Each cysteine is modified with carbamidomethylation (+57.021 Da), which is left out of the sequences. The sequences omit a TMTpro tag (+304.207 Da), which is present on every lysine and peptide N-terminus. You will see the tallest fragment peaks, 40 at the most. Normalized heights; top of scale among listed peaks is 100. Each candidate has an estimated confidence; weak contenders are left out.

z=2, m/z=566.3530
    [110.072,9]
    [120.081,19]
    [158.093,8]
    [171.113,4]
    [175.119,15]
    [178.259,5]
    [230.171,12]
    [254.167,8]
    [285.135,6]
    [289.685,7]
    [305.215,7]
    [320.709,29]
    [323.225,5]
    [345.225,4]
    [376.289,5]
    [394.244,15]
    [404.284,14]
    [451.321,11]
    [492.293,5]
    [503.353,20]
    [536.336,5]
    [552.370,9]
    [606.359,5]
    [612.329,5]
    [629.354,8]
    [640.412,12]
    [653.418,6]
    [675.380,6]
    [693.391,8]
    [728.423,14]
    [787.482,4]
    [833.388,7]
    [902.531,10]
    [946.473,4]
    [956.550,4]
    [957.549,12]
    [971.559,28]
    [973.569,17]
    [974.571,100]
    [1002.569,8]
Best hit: VVHFLGR
Assignment confidence: 99%
Lower-ranked matches: none close
Formula: C47[13C]7H87N13[15N]2O11
Calculated monoisotopic mass: 1130.6885 Da
Precursor error: +2.6 ppm
Bonds covered: 5 of 6
Source protein: Glycogenin-1 (Gyg1, Q9R062)
Precursor neutral mass: 1130.691 Da
Assignments:
    [110.072,9] "immonium H"
    [120.081,19] "immonium F"
    [158.093,8] "y1-NH3+"
    [171.113,4] "n/a"
    [175.119,15] "y1+"
    [178.259,5] "n/a"
    [230.171,12] "n/a"
    [254.167,8] "n/a"
    [285.135,6] "n/a"
    [289.685,7] "n/a"
    [305.215,7] "tag ion"
    [320.709,29] "n/a"
    [323.225,5] "n/a"
    [345.225,4] "y3+"
    [376.289,5] "a1+"
    [394.244,15] "b4++"
    [404.284,14] "b1+"
    [451.321,11] "n/a"
    [492.293,5] "y4+"
    [503.353,20] "b2+"
    [536.336,5] "n/a"
    [552.370,9] "n/a"
    [606.359,5] "n/a"
    [612.329,5] "y5-NH3+"
    [629.354,8] "y5+"
    [640.412,12] "b3+"
    [653.418,6] "n/a"
    [675.380,6] "n/a"
    [693.391,8] "n/a"
    [728.423,14] "y6+"
    [787.482,4] "b4+"
    [833.388,7] "n/a"
    [902.531,10] "n/a"
    [946.473,4] "n/a"
    [956.550,4] "n/a"
    [957.549,12] "n/a"
    [971.559,28] "n/a"
    [973.569,17] "n/a"
    [974.571,100] "n/a"
    [1002.569,8] "n/a"

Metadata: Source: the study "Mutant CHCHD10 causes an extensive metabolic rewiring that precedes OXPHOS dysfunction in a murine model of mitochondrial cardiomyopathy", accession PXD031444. Origin (species): Mus musculus. Experimental condition: material: heart. The digesting enzyme was trypsin. Run on Orbitrap Fusion Lumos, fragmented with HCD.